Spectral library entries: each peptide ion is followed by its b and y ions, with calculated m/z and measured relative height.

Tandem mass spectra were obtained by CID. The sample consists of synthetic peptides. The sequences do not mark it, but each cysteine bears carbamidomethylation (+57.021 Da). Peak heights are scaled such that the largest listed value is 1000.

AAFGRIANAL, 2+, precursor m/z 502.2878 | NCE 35
{203.139, 110} [y2+]
{290.150, 30} [b3+]
{317.182, 190} [y3+]
{344.200, 30} [b7++]
{347.171, 20} [b4+]
{357.716, 40} [y7++]
{388.219, 70} [y4+]
{401.222, 160} [b8++]
{431.251, 740} [y8++]
{436.741, 1000} [b9++]
{466.769, 80} [y9++]
{616.357, 150} [b6+]
{657.404, 30} [y6+]
{687.394, 530} [b7+]
{714.426, 190} [y7+]
{801.437, 330} [b8+]
{861.494, 190} [y8+]
{872.474, 170} [b9+]

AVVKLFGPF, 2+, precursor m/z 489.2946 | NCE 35
{171.113, 230} [b2+]
{263.139, 120} [y2+]
{270.181, 80} [b3+]
{320.160, 370} [y3+]
{354.708, 40} [y6++]
{358.229, 10} [b7++]
{398.276, 20} [b4+]
{404.242, 190} [y7++]
{406.755, 80} [b8++]
{453.776, 70} [y8++]
{467.229, 230} [y4+]
{511.360, 100} [b5+]
{580.313, 50} [y5+]
{658.429, 470} [b6+]
{708.408, 310} [y6+]
{715.450, 140} [b7+]
{807.476, 1000} [y7+]

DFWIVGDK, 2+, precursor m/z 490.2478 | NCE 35
{147.113, 20} [y1+]
{262.140, 40} [y2+]
{263.103, 290} [b2+]
{266.160, 20} [y5++]
{319.161, 180} [y3+]
{359.200, 130} [y6++]
{418.230, 200} [y4+]
{432.734, 90} [y7++]
{449.182, 230} [b3+]
{531.314, 350} [y5+]
{562.266, 130} [b4+]
{661.334, 120} [b5+]
{717.393, 1000} [y6+]
{718.356, 340} [b6+]
{833.383, 50} [b7+]

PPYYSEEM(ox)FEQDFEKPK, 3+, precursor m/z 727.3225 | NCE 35
{244.166, 267} [y2+]
{324.689, 133} [y5++]
{372.261, 333} [y3+]
{446.232, 200} [y7++]
{501.303, 267} [y4+]
{510.753, 133} [y8++]
{521.239, 200} [b4+]
{584.288, 200} [y9++]
{608.271, 133} [b5+]
{648.372, 467} [y5+]
{657.805, 133} [y10++]
{737.314, 200} [b6+]
{763.398, 467} [y6+]
{830.364, 267} [y13++]
{866.357, 467} [b7+]
{891.457, 667} [y7+]
{911.896, 400} [y14++]
{993.427, 400} [y15++]
{1013.392, 733} [b8+]
{1020.500, 333} [y8+]
{1041.954, 1000} [y16++]
{1160.460, 333} [b9+]
{1167.568, 133} [y9+]
{1289.503, 333} [b10+]
{1532.589, 133} [b12+]
{1808.700, 67} [b14+]

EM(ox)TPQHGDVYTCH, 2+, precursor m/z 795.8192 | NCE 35
{316.107, 130} [y2+]
{399.166, 87} [b7++]
{417.155, 261} [y3+]
{580.218, 304} [y4+]
{607.256, 478} [y10++]
{638.269, 43} [b11++]
{657.780, 435} [y11++]
{679.287, 391} [y5+]
{718.284, 43} [b12++]
{731.298, 1000} [y12++]
{797.325, 87} [b7+]
{851.335, 391} [y7+]
{912.352, 217} [b8+]
{988.394, 304} [y8+]
{1011.420, 348} [b9+]
{1174.483, 174} [b10+]
{1213.505, 348} [y10+]
{1275.531, 87} [b11+]
{1314.553, 174} [y11+]
{1435.562, 304} [b12+]

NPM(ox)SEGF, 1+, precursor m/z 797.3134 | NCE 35
{359.138, 230} [b3+]
{439.182, 40} [y4+]
{446.170, 310} [b4+]
{575.213, 1000} [b5+]
{586.218, 540} [y5+]
{632.234, 670} [b6+]
{683.271, 790} [y6+]

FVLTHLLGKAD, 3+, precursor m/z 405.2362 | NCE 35
{247.144, 180} [b2+]
{308.687, 10} [y6++]
{333.177, 20} [y3+]
{356.213, 10} [b6++]
{360.228, 10} [b3+]
{377.216, 80} [y7++]
{390.198, 50} [y4+]
{427.740, 80} [y8++]
{484.282, 1000} [y9++]
{503.282, 30} [y5+]
{533.816, 110} [y10++]
{616.366, 10} [y6+]

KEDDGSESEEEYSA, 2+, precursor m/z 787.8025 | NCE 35
{340.150, 90} [y3+]
{373.172, 20} [b3+]
{469.193, 60} [y4+]
{488.199, 50} [b4+]
{489.188, 20} [b9++]
{545.220, 30} [b5+]
{598.235, 90} [y5+]
{618.231, 70} [b11++]
{632.252, 60} [b6+]
{699.763, 410} [b12++]
{727.278, 80} [y6+]
{743.279, 1000} [b13++]
{761.295, 230} [b7+]
{814.310, 80} [y7+]
{848.327, 70} [b8+]
{943.353, 30} [y8+]
{977.369, 190} [b9+]
{1030.385, 20} [y9+]
{1087.406, 30} [y10+]
{1106.412, 200} [b10+]
{1202.433, 30} [y11+]
{1235.455, 400} [b11+]
{1398.518, 480} [b12+]

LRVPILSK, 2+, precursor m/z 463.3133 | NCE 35
{147.113, 80} [y1+]
{233.660, 20} [b4++]
{234.145, 300} [y2+]
{270.192, 70} [b2+]
{347.229, 150} [y3+]
{369.261, 50} [b3+]
{390.261, 40} [b7++]
{406.771, 20} [y7++]
{557.366, 80} [y5+]
{579.398, 370} [b5+]
{656.434, 120} [y6+]
{692.482, 1000} [b6+]
{779.514, 450} [b7+]

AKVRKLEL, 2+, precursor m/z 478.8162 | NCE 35
{200.139, 60} [b2+]
{261.145, 20} [y2+]
{299.208, 20} [b3+]
{348.748, 100} [b6++]
{374.229, 10} [y3+]
{379.250, 20} [y6++]
{413.269, 1000} [b7++]
{443.298, 110} [y7++]
{455.309, 120} [b4+]
{502.324, 40} [y4+]
{583.404, 100} [b5+]
{658.425, 70} [y5+]
{696.488, 220} [b6+]
{757.493, 270} [y6+]
{825.531, 30} [b7+]

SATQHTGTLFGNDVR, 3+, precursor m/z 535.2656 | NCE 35
{159.076, 10} [b2+]
{175.119, 20} [y1+]
{260.124, 20} [b3+]
{274.187, 340} [y2+]
{354.177, 470} [y6++]
{389.214, 40} [y3+]
{392.683, 20} [b8++]
{410.719, 130} [y7++]
{449.225, 400} [b9++]
{461.243, 30} [y8++]
{489.754, 10} [y9++]
{503.257, 180} [y4+]
{522.759, 830} [b10++]
{525.242, 70} [b5+]
{551.270, 70} [b11++]
{560.279, 1000} [y5+]
{608.291, 50} [b12++]
{626.289, 20} [b6+]
{665.805, 310} [b13++]
{672.836, 30} [y12++]
{683.311, 20} [b7+]
{707.347, 770} [y6+]
{715.339, 50} [b14++]
{723.360, 540} [y13++]
{784.358, 90} [b8+]
{820.431, 40} [y7+]
{897.442, 210} [b9+]
{1044.511, 10} [b10+]